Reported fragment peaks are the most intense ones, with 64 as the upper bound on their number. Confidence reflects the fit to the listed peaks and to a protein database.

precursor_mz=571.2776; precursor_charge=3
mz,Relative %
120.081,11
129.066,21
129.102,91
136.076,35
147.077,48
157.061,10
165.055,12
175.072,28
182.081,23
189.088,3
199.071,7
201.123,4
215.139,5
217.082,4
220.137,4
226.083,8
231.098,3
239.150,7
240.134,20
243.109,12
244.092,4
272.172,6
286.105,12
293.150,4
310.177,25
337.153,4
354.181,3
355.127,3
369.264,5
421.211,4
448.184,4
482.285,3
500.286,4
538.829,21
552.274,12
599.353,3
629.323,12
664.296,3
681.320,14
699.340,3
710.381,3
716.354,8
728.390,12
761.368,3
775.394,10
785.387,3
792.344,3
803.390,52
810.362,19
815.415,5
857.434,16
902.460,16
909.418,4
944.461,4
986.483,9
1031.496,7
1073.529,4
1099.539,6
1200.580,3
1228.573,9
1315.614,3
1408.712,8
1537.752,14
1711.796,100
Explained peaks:
182.081: y1
310.177: y2
552.274: y4
681.320: y5
810.362: y6
1408.712: y11
1537.752: y12
175.072: b2
803.390: b7
902.460: b8
1031.496: b9
293.150: y2-NH3
421.211: y3-NH3
664.296: y5-NH3
792.344: y6-H2O
157.061: b2-H2O
286.105: b3-H2O
785.387: b7-H2O
147.077: a2
775.394: a7
189.088: internal SE-CO
199.071: internal SE-H2O
217.082: internal SE
226.083: internal EN-H2O
231.098: internal TE
243.109: internal NQ
244.092: internal EN
500.286: internal ELRT
136.076: Y immonium
Putative IDs:
1) SSELRTEVEENQKY | 99%
Monoisotopic mass: 1710.8061 Da; Precursor mass error: +2.9 ppm; Explained intensity: 48%; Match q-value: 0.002; From protein: UDP-glucose:glycoprotein glucosyltransferase 1 (UGGT1, Q9NYU2); Protein positions: 366-379; Taxon: Homo sapiens; Neutral mass: 1710.811 Da; Order not fixed by the main ion series: L4-E7, N11-Q12

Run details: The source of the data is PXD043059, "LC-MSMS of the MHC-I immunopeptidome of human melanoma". This one is from Homo sapiens. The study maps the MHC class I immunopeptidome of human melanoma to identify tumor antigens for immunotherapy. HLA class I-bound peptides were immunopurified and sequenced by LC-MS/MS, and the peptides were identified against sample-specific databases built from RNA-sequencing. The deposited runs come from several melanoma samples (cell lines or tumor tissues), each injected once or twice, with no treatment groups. Conditions of this sample: extract: MHC class I immunoprecipitated peptides. Protease treatment was omitted before the peptides were measured. Source instrument: orbitrap.